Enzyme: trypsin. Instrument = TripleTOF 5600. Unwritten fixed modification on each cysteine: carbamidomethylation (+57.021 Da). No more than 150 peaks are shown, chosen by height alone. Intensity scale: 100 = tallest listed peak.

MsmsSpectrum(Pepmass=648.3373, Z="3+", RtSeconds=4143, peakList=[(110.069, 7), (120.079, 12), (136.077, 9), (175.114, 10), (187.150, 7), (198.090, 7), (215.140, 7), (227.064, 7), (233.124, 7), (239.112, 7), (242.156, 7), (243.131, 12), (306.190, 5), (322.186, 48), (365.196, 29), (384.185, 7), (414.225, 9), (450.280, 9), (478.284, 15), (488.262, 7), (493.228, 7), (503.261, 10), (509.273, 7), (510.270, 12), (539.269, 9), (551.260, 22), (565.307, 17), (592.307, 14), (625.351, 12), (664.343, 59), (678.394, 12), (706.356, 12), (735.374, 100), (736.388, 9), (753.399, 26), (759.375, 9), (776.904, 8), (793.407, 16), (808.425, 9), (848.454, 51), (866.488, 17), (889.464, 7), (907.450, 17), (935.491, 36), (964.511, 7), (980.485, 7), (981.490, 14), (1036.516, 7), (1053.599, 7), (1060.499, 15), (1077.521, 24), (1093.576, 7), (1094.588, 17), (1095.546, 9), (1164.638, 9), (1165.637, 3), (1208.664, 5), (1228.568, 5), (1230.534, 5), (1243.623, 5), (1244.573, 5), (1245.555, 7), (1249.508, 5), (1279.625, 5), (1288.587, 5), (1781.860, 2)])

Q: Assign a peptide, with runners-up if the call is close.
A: GGIHLSIDNTSLAINDFR [99%]

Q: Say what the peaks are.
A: 110.069 = imm. H, 120.079 = imm. F, 322.186 = y2+, 365.196 = b4+, 450.280 = a5+, 478.284 = b5+, 510.270 = y9-NH3++, 539.269 = b11-H2O++, 551.260 = y4+, 565.307 = b6+, 664.343 = y5+, 678.394 = b7+, 735.374 = y6+, 793.407 = b8+, 848.454 = y7+, 889.464 = b9-H2O+, 907.450 = b9+, 935.491 = y8+, 1077.521 = b11-H2O+, 1095.546 = b11+

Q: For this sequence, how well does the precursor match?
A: The calculated value is m/z 648.3376, and the resulting error is -0.4 ppm.